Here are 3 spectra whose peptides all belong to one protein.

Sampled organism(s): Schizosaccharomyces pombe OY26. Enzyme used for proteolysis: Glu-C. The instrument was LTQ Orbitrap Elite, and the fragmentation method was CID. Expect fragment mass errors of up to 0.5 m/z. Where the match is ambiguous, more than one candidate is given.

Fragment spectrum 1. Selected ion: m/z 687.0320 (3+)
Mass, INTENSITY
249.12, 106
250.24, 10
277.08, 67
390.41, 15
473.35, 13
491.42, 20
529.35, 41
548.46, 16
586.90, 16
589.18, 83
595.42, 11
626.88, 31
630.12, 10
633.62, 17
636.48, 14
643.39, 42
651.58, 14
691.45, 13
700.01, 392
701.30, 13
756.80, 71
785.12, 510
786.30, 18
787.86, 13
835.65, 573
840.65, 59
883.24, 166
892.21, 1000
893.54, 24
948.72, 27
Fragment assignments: 249.12 [a2] | 491.42 [b4] | 529.35 [y8²⁺] | 589.18 [y15-H2O³⁺ or b15-H2O³⁺] | 700.01 [y11²⁺] | 756.80 [y12²⁺] | 785.12 [y13²⁺] | 835.65 [y14²⁺] | 883.24 [b15-H2O²⁺ or y15-H2O²⁺] | 892.21 [y15²⁺ or b15²⁺] | 948.72 [y16²⁺]
Potential peptides:
1. YLLTGIPEDILNRQREE | 0.99

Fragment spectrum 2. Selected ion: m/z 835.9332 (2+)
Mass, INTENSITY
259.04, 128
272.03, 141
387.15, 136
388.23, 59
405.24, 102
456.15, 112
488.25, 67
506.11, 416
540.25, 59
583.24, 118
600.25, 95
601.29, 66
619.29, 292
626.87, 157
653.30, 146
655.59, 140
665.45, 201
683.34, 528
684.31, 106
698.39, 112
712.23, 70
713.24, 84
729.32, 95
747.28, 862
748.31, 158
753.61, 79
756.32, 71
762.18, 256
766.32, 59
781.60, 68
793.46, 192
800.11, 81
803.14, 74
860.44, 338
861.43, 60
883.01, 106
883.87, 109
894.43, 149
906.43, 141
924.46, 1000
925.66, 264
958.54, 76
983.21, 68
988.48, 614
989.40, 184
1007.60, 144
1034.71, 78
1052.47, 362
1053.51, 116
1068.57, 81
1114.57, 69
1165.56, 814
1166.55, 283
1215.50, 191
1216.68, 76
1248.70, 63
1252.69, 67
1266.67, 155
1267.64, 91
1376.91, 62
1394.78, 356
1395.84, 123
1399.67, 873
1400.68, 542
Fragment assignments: 259.04 [y2-H2O] | 272.03 [b3] | 387.15 [y3-H2O] | 405.24 [y3] | 456.15 [b5] | 488.25 [y4-H2O] | 506.11 [y4] | 619.29 [y5] | 683.34 [b8] | 684.31 [b8 isotope] | 729.32 [y6-H2O] | 747.28 [y6] | 748.31 [y6 isotope] | 793.46 [b9-H2O] | 860.44 [y7] | 861.43 [y7 isotope] | 906.43 [b10-H2O] | 924.46 [b10] | 988.48 [y8] | 989.40 [y8 isotope] | 1052.47 [b11] | 1053.51 [b11 isotope] | 1165.56 [b12] | 1166.55 [b12 isotope] | 1215.50 [y11] | 1216.68 [y11 isotope] | 1248.70 [b13-H2O] | 1266.67 [b13] | 1267.64 [b13 isotope] | 1394.78 [b14] | 1395.84 [b14 isotope] | 1399.67 [y13] | 1400.68 [y13 isotope]
Potential peptides:
1. SALPSGGIQIQITQEE | 0.99

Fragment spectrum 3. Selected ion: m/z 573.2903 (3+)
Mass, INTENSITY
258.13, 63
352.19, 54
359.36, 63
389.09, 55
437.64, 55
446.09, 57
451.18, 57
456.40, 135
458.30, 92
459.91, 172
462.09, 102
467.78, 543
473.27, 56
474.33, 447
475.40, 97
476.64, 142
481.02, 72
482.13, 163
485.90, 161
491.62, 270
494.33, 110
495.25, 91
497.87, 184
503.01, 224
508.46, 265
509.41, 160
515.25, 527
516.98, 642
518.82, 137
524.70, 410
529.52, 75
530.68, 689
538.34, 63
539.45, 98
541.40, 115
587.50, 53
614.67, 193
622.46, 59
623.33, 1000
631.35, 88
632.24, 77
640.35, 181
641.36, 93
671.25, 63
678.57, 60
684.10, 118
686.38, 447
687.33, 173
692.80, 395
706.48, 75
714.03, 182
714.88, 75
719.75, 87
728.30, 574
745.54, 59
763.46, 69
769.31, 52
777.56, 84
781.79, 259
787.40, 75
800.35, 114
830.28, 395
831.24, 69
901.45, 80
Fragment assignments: 258.13 [b4²⁺] | 359.36 [b3] | 459.91 [b8²⁺] | 467.78 [b12³⁺] | 474.33 [y4] | 475.40 [y4 isotope] | 497.87 [y13³⁺] | 515.25 [b4] | 516.98 [b9²⁺] | 524.70 [b14³⁺] | 640.35 [b6-NH3] | 641.36 [b6-NH3 isotope] | 686.38 [y6] | 687.33 [y6 isotope] | 781.79 [y14²⁺] | 787.40 [b7-NH3] | 800.35 [y7]
Potential peptides:
1. RAMRAAFNNPDRAVE | 0.99

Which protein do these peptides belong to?
UV excision repair protein rhp23 (rhp23, O74803).

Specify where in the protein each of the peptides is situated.
RAMRAAFNNPDRAVE (166-180), YLLTGIPEDILNRQREE (181-197), SALPSGGIQIQITQEE (307-322).

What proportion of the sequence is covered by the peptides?
Of 368 residues, they cover 48 (13%).